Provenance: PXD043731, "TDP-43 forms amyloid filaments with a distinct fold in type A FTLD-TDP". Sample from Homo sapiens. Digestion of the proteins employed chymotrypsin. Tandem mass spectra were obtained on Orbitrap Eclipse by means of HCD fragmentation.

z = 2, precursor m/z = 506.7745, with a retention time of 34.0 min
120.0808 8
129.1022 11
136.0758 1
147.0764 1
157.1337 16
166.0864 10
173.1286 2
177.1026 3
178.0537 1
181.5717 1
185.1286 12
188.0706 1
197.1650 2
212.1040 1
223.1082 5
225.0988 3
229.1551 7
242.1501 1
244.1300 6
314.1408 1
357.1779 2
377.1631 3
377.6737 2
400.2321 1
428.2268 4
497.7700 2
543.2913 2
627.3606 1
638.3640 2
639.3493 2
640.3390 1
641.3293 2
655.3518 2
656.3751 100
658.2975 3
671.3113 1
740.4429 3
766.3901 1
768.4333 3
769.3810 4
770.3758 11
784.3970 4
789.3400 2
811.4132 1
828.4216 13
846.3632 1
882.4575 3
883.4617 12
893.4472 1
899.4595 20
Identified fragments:
* 157.1337 = a2
* 185.1286 = b2
* 229.1551 = y2
* 242.1501 = b3
* 357.1779 = b4
* 428.2268 = int(PRSS)
* 497.7700 = precursor-H2O²⁺
* 638.3640 = y6-H2O
* 639.3493 = y6-NH3
* 656.3751 = y6
* 766.3901 = b8-H2O
* 784.3970 = b8
* 828.4216 = y8
* 899.4595 = y9
Call: IAGDPRSSPL [confident, 99%]
Modifications: none | Calculated mass: 1011.5349 Da | Error: -0.5 ppm | Share of listed intensity explained: 60% | Cleavages seen: 5 of 9 | Source protein: AP-2 complex subunit alpha-2 (AP2A2, O94973) | Precursor neutral mass: 1011.534 Da | Stretches of unproven order: P5-S8, P9-L10